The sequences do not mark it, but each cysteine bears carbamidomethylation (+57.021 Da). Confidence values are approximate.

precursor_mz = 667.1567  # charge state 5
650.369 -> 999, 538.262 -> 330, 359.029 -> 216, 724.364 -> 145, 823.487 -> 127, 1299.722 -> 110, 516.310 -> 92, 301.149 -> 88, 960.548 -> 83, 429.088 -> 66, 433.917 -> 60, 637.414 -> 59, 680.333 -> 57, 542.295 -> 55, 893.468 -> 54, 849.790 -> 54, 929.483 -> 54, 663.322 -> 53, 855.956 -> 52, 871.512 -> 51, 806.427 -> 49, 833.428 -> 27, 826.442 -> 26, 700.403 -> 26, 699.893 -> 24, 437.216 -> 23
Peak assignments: y10 2+ 650.37; y6 823.49; y10 1299.72; b3 301.15; y7 960.55; y10 3+ 433.92; y5 637.41; b5 542.30; int. PLEHW 663.32; y11 2+ 699.89
Best match: NSVQLIMASNDRFIMNVVPLEHWIVLHR (prob. 0.90)
Molecular formula: C150H239N43O39S2; Matched intensity: 56%; Bonds covered: 7 of 27; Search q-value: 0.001; Protein match: ATPase AAA-type core domain-containing protein (PP_0640, Q88Q58); Protein's organism: Pseudomonas putida; Stretches of unproven order: N1-V3, Q4-L5, I6-V17, P19-E21, I24-R28

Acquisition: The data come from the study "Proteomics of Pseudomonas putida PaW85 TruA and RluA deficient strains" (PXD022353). Sample: Pseudomonas putida KT2440. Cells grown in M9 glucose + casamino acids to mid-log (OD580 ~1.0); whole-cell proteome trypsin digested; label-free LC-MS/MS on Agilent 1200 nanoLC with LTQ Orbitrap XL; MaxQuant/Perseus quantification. Experimental condition: strain: PaW85 (KT2440 isogenic); material: whole cells; genotype: truA deletion; medium: M9 glucose + casamino acids; time: mid-log phase. Digestion of the proteins employed trypsin. Analysis was carried out on LTQ Orbitrap XL.